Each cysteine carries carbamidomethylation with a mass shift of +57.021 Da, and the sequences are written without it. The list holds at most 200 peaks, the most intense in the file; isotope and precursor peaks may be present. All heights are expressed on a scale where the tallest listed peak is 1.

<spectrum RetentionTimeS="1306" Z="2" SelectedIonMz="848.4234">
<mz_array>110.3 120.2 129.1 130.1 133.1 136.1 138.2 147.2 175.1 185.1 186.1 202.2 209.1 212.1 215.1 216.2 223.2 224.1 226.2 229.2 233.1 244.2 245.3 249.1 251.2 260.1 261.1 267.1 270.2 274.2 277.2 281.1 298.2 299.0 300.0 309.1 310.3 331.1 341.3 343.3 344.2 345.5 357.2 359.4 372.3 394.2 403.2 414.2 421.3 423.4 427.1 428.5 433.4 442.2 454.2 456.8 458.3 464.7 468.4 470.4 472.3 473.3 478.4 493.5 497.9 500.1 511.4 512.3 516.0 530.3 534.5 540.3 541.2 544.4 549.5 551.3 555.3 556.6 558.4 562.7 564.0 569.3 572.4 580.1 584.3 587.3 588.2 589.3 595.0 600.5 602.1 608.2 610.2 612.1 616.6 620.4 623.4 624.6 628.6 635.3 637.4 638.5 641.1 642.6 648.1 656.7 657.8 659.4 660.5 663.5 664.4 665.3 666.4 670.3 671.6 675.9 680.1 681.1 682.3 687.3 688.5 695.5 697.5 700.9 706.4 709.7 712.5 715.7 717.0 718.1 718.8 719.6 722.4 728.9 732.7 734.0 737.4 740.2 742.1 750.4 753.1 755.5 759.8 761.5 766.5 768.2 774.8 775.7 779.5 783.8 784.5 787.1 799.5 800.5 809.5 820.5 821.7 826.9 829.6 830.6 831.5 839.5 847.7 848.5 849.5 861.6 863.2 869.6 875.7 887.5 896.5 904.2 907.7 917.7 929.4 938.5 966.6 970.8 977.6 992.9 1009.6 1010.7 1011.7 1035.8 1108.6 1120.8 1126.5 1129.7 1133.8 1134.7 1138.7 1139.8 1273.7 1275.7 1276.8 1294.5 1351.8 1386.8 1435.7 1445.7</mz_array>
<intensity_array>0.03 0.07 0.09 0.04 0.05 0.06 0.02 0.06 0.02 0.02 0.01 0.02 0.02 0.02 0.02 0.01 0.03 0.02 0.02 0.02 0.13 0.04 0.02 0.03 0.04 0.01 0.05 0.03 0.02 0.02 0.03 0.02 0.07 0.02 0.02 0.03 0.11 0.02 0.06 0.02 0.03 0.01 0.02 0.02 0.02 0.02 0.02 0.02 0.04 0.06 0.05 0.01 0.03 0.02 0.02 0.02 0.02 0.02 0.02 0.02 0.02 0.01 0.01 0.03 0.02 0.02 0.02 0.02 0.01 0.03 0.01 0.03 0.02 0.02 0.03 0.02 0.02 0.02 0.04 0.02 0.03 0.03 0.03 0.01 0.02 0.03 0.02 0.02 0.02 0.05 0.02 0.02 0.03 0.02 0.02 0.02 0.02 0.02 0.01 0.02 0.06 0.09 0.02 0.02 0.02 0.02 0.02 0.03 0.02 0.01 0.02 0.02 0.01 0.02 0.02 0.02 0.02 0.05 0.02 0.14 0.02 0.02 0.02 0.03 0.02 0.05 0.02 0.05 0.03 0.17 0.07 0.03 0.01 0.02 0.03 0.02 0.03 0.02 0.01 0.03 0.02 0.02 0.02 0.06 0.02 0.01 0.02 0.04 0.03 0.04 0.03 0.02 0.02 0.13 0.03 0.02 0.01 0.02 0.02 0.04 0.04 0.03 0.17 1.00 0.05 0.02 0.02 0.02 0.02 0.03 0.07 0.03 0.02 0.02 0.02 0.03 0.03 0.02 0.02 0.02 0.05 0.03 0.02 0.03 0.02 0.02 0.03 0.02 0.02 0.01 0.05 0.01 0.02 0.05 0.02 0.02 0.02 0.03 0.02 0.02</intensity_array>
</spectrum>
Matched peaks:
ion	m/z
y1-H2O	129.1
immonium Y	136.1
y1	147.2
a2	233.1
y2	310.3
b3	421.3
y3	423.4
a4	530.3
b4-H2O	540.3
b4	558.4
b10 2+	637.4
y10 2+	638.5
y5-NH3	664.4
b5	687.3
b5 13C	688.5
y11 2+	718.8
b6	800.5
y6	809.5
prec-H2O 2+	839.5
b7	887.5
y7	896.5
y8	1009.6
y8 13C	1010.7
y9	1138.7
y9 13C	1139.8
b10	1273.7
y10	1275.7
y10 13C	1276.8
b11	1386.8
y11	1435.7
Leading candidate: FICHEISKEELYK
Confidence: very strong
Modifications: only the fixed ones
Monoisotopic mass: 1694.8338 Da
Precursor mass error: -0.9 ppm
Bond coverage: 9 of 12
From protein: Threonine synthase (thrC, P57289)
Neutral mass: 1694.832 Da

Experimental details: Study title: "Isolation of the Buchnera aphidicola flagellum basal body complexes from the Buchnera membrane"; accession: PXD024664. Species of origin: Buchnera aphidicola str. APS (Acyrthosiphon pisum). The sample: strain: APS (symbiont of Acyrthosiphon pisum); material: Buchnera cells isolated from pea aphids; host: Acyrthosiphon pisum line LSR1, 4th instar. Proteins were proteolysed with trypsin. The data come from Orbitrap Fusion. Fragment tolerance: 0.5 m/z.